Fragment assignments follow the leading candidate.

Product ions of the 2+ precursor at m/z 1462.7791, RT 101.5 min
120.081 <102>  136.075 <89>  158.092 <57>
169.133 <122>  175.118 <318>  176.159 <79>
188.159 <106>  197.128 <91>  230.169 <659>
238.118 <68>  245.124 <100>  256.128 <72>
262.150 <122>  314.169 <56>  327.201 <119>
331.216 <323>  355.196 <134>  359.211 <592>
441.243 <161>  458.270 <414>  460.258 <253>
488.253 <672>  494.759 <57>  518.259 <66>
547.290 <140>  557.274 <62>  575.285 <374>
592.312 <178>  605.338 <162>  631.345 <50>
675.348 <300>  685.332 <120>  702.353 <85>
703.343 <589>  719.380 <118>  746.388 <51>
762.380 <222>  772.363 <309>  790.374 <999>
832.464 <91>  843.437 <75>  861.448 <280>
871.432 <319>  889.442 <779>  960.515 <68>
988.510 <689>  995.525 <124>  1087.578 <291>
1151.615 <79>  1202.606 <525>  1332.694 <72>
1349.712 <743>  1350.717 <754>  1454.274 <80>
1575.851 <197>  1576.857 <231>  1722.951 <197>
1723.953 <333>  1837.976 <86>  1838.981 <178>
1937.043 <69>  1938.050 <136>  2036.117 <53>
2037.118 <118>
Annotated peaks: 175.118: y1 +R, 262.150: y2 +S, 458.270: y4 +PV, 605.338: y5 +F, 719.380: y6 +N, 832.464: y7 +L, 995.525: y8 +Y, 1151.615: y10 +GV, 1349.712: y12 +PT, 1722.951: y15 +FLL, 1837.976: y16 +D, 1937.043: y17 +V, 2036.117: y18 +V, 359.211: b1 +[TMT6plex]-E, 488.253: b2 +E, 575.285: b3 +S, 703.343: b4 +Q, 790.374: b5 +S, 889.442: b6 +V, 988.510: b7 +V, 1087.578: b8 +V, 1202.606: b9 +D, 1575.851: b12 +FLL, 158.092: y1-NH3, 245.124: y2-NH3, 441.243: y4-NH3, 702.353: y6-NH3, 1332.694: y12-NH3, 960.515: y17-NH3^2, 557.274: b3-H2O, 685.332: b4-H2O, 772.363: b5-H2O, 871.432: b6-H2O, 331.216: a1, 460.258: a2, 547.290: a3, 675.348: a4, 762.380: a5, 861.448: a6, 1454.274: parent-NH3^2, 169.133: int PV-CO, 197.128: int PV, 238.118: int PTG-H2O, 256.128: int PTG, 314.169: int VVD, 355.196: int PTGV, 518.259: int PTGVY, 631.345: int PTGVYL, 120.081: immonium F, 136.075: immonium Y, 230.169: cleaved tag, 1350.717: y12 iso1, 1576.857: b12 iso1, 1723.953: y15 iso1, 1838.981: y16 iso1, 1938.050: y17 iso1, 2037.118: y18 iso1
Best candidate: [TMT6plex]-EESQSVVVDFLLPTGVYLNFPVSR
Posterior probability: 99%
Modifications: a TMT 6/10/11-plex tag on the N-terminus
Molecular formula: C132[13C]4H211N30[15N]O40
Share of listed intensity explained: 96%
Observed mass: 2923.544 Da

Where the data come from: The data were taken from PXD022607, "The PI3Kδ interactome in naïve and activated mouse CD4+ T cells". Sample: Mus musculus. The sample: material: CD4+ T cell blasts; extract: streptavidin affinity purification; mixed: p110δ-AviTag vs control pull-down, unstimulated vs TCR-stimulated. The protein sample was treated with trypsin for digestion. MS instrument: Q Exactive Plus | fragmentation: HCD.